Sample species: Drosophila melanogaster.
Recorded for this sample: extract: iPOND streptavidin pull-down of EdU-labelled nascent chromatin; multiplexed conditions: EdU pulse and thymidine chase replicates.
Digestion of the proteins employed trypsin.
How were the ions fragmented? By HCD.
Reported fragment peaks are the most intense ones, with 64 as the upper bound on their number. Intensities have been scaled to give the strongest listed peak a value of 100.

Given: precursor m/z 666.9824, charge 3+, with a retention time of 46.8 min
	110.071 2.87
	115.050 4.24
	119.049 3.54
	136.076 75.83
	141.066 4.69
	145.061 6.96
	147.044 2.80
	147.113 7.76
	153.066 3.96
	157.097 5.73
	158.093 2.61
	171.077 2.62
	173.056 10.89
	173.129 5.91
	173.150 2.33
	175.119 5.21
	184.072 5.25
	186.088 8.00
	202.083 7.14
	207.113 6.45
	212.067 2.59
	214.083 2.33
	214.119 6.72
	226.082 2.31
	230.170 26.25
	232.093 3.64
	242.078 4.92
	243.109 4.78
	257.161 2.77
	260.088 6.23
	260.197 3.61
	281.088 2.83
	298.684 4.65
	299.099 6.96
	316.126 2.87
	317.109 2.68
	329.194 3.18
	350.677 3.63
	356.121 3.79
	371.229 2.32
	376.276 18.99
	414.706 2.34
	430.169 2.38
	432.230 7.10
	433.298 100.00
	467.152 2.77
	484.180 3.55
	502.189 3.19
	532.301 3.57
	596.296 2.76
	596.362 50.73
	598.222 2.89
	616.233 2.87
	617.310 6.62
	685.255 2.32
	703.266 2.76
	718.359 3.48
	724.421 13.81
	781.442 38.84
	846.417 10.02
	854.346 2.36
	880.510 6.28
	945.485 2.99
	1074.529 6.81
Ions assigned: 376.276 y_1; 433.298 y_2; 596.362 y_3; 298.684 y_3^2; 724.421 y_5; 781.442 y_6; 880.510 y_7; 173.056 b_2; 260.088 b_3; 317.109 b_4; 502.189 b_6; 616.233 b_7; 703.266 b_8; 242.078 b_3-H2O; 299.099 b_4-H2O; 356.121 b_5-H2O; 484.180 b_6-H2O; 598.222 b_7-H2O; 685.255 b_8-H2O; 145.061 a_2; 232.093 a_3; 115.050 internal GG; 157.097 internal VG; 158.093 internal GQ-CO; 184.072 internal NS-H2O; 186.088 internal GQ; 202.083 internal NS; 214.119 internal VGG; 243.109 internal QN; 316.126 internal NSN; 430.169 internal NSNN; 136.076 immonium Y; 230.170 tag ion
Top hit: DGSGGQNSNNSTVGGAYGK[+229.1629]
Confidence: confident
Competing matches: none found
Formula: C77[13C]4H128N25[15N]O33; Monoisotopic mass: 1997.9242 Da; Precursor mass error: +0.6 ppm; Share of listed intensity explained: 78%; Backbone bonds with an ion: 12 of 18